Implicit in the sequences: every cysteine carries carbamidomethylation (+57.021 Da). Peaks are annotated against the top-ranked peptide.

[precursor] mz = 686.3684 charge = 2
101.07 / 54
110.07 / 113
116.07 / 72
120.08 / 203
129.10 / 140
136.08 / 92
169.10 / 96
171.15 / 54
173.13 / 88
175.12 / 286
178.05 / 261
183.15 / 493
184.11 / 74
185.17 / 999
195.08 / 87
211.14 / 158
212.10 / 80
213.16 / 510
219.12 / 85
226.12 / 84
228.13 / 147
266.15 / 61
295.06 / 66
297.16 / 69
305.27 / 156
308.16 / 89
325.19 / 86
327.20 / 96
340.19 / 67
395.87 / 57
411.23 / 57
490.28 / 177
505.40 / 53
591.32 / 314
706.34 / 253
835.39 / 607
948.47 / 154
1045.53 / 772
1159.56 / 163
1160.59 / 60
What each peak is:
- y1 +R, 175.12
- y4 +PAF, 490.28
- y5 +T, 591.32
- y6 +D, 706.34
- y7 +E, 835.39
- y8 +I, 948.47
- y9 +P, 1045.53
- y10 +N, 1159.56
- b2 +VI, 213.16
- b3 +N, 327.20
- a2, 185.17
- internal-PA, 169.10
- internal-PI-CO, 183.15
- internal-NP-CO, 184.11
- internal-PI, 211.14
- internal-NP, 212.10
- internal-IN, 228.13
- internal-INP, 325.19
- internal-PIE, 340.19
- F immonium, 120.08
First choice: VINPIEDTPAFR
Assignment confidence: secure
Also possible: n/a
Modified residues: none
Chemical formula: C62H98N16O19
Calculated monoisotopic mass: 1370.7194 Da
Precursor error: +2.1 ppm
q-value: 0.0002
Protein: C-terminal processing peptidase-3, periplasmic (ctp, Q0KET9)
Observed mass: 1370.722 Da

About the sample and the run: Sample origin: Cupriavidus necator H16. Experimental condition: strain: Re2058/pCB113 (derived from H16); material: promoter pull-down eluate from crude protein extract; medium: mineral salts medium with canola oil and urea; treatment: promoter DNA pull-down. enzyme=trypsin. The spectra were recorded on Q Exactive HF. Where isotope peaks gave a fragment's charge, it was converted to its singly charged m/z.